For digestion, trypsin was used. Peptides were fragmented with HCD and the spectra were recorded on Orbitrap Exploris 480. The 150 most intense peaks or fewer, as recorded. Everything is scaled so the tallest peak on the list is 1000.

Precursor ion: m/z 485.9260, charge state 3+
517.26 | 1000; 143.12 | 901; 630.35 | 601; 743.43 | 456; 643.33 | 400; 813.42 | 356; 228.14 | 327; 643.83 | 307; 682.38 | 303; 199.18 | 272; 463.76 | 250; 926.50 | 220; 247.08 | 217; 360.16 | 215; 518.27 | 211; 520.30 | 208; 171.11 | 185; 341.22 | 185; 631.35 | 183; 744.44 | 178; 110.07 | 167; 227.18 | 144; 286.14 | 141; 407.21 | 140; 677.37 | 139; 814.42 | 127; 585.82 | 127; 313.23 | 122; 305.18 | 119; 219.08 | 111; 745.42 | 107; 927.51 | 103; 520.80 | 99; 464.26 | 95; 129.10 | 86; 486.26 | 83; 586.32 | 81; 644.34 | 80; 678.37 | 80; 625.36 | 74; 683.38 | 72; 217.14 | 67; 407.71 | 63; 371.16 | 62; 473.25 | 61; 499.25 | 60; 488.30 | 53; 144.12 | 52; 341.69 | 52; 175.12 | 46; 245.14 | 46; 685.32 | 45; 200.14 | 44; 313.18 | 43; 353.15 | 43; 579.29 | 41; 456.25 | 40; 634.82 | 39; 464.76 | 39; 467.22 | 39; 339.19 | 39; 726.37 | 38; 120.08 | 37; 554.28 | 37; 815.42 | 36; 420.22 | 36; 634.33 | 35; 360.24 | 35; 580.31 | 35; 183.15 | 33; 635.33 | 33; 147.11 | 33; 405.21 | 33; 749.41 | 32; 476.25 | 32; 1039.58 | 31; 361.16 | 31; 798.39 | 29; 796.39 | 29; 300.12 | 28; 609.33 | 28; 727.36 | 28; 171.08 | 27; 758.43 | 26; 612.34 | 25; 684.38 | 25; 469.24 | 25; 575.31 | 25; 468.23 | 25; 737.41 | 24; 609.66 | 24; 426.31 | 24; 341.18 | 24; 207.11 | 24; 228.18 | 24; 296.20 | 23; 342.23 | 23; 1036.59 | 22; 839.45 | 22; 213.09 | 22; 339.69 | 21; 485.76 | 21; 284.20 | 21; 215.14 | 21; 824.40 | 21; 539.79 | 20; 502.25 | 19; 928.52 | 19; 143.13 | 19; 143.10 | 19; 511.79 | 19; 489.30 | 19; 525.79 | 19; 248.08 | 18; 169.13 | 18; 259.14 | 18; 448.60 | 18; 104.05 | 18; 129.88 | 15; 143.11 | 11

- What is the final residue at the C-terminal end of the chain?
  It is lysine (K).

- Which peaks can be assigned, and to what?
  {"147.11": "y1", "360.24": "y3", "488.30": "y4", "625.36": "y5", "313.18": "y5²⁺", "682.38": "y6", "341.69": "y6²⁺", "813.42": "y7", "407.21": "y7²⁺", "926.50": "y8", "463.76": "y8²⁺", "520.30": "y9²⁺", "585.82": "y10²⁺", "643.33": "y11²⁺", "171.11": "b2", "286.14": "b3", "129.10": "y1-H2O", "342.23": "y3-H2O", "796.39": "y7-NH3", "511.79": "y9-NH3²⁺", "634.33": "y11-H2O²⁺", "634.82": "y11-NH3²⁺", "143.12": "a2", "199.18": "internal II-CO", "217.14": "internal MI-CO", "219.08": "internal DM-CO", "227.18": "internal II", "245.14": "internal MI", "247.08": "internal DM", "360.16": "internal IDM", "473.25": "internal IDMI", "104.05": "immonium M", "110.07": "immonium H", "144.12": "a2 iso1", "228.18": "internal II iso1", "248.08": "internal DM iso1", "361.16": "internal IDM iso1", "407.71": "y7²⁺ iso1", "464.26": "y8²⁺ iso1", "464.76": "y8²⁺ iso2", "489.30": "y4 iso1", "520.80": "y9²⁺ iso1", "586.32": "y10²⁺ iso1", "635.33": "y11-NH3²⁺ iso1", "643.83": "y11²⁺ iso1", "644.34": "y11²⁺ iso2", "683.38": "y6 iso1", "684.38": "y6 iso2", "814.42": "y7 iso1", "815.42": "y7 iso2", "927.51": "y8 iso1", "928.52": "y8 iso2"}

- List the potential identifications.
  GIDMIIMGHQGRK (very strong, 99%)
Apparently also in the isolation window: GGIIIPDSAK, 2+, precursor 485.78. Ions: b3 228.14, y3 305.18, b4 341.22, y5 517.26, y6 630.35, y7 743.43